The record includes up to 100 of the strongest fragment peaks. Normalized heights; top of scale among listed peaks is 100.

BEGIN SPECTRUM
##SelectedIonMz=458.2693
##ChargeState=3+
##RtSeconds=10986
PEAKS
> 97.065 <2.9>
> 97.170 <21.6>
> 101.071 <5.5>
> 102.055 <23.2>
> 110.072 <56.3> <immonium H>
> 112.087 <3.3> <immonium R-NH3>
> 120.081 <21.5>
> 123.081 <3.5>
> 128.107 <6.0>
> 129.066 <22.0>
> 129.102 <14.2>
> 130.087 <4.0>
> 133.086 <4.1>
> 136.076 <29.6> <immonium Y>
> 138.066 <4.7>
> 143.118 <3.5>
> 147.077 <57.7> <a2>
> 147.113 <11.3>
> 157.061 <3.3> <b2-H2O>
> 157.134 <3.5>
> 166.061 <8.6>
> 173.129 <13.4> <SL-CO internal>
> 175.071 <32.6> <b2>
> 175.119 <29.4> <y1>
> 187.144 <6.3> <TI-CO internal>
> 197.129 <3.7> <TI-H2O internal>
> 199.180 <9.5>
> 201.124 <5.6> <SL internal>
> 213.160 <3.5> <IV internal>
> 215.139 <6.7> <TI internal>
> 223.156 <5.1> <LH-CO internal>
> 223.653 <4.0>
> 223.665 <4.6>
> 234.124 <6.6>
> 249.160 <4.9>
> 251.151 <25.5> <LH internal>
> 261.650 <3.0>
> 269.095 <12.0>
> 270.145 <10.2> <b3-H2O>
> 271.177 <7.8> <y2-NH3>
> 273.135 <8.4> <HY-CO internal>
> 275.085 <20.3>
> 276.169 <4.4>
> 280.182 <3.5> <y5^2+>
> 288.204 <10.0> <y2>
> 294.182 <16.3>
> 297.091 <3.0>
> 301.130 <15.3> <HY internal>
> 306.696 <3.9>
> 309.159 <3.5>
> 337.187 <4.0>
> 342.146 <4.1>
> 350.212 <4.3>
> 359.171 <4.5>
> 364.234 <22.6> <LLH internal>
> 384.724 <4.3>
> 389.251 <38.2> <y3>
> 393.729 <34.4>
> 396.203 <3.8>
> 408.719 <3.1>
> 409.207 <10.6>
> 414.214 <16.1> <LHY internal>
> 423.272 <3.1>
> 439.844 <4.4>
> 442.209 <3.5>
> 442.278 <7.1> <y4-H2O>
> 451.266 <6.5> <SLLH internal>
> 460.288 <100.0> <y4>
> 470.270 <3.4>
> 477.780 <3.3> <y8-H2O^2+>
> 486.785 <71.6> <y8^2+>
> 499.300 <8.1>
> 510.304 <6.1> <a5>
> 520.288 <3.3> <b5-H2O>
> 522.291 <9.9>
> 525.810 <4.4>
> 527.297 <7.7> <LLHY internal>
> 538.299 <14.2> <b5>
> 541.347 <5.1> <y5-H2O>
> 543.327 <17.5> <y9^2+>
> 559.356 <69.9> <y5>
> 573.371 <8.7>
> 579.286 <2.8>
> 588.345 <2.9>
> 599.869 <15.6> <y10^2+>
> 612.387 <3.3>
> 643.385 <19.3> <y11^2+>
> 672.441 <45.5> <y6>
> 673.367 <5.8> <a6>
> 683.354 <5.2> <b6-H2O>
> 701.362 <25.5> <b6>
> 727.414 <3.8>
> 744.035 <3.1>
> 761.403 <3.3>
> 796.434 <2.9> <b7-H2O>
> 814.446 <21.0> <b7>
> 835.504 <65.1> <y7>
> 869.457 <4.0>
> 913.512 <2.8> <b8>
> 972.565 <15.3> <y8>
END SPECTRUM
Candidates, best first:
#1 SSLLHYIVATIR | 99%
Mods: none; Molecular formula: C63H105N17O17; Theoretical neutral mass: 1371.7874 Da; Mass error: -1.0 ppm; Observed mass: 1371.786 Da

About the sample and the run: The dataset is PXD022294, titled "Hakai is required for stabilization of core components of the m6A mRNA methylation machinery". Source species: Drosophila melanogaster. Recorded for this sample: strain: S2R+; material: cells; genotype: control knockdown (lacZ dsRNA). Digestion was done with trypsin. The fragmentation method was HCD, and the measurements were made on Q Exactive Plus.